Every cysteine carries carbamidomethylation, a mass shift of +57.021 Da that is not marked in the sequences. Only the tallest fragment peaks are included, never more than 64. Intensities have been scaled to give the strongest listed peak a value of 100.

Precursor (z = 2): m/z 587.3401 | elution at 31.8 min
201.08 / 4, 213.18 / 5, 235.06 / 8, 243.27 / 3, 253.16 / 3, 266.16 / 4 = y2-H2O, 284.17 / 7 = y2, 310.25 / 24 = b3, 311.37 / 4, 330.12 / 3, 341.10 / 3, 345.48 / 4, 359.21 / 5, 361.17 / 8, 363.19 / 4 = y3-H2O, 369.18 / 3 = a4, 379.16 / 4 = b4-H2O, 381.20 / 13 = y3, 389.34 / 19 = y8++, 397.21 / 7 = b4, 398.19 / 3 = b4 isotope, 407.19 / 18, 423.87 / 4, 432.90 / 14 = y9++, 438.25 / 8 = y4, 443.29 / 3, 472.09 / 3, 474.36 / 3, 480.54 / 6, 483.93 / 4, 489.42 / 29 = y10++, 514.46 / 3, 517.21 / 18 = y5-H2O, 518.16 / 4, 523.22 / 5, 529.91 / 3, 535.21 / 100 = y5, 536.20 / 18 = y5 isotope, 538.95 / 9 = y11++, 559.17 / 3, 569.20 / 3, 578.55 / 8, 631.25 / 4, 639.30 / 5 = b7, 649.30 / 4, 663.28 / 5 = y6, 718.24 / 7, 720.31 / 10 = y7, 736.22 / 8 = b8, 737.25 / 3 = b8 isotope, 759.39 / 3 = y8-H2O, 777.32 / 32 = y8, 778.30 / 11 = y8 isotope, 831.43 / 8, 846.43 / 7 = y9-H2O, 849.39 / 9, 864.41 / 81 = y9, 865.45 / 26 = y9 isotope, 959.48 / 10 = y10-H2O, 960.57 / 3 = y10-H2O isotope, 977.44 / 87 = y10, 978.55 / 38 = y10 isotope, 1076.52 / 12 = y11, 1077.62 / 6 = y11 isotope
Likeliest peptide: PVLSGGKPGPHK (99%)
Mods: none
Monoisotopic mass: 1172.6666 Da
Precursor mass error: -0.8 ppm
Share of listed intensity explained: 80%
Cleavages seen: 10 of 11
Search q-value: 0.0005
Source protein: Cysteine synthase (cysK, P37887)
Residues: 209-220
Organism: Bacillus subtilis
Peptide ends: one end was not made by the enzyme

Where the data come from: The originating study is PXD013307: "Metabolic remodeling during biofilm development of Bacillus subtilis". Sampled organism(s): Bacillus subtilis subsp. subtilis NCIB 3610 = ATCC 6051 = DSM 10. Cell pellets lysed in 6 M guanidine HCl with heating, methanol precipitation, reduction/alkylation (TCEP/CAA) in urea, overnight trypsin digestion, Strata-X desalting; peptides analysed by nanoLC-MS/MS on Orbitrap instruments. Proteolytic enzyme: trypsin. Dissociation method: HCD. Fragment masses are of low resolution, good to about 0.5 m/z.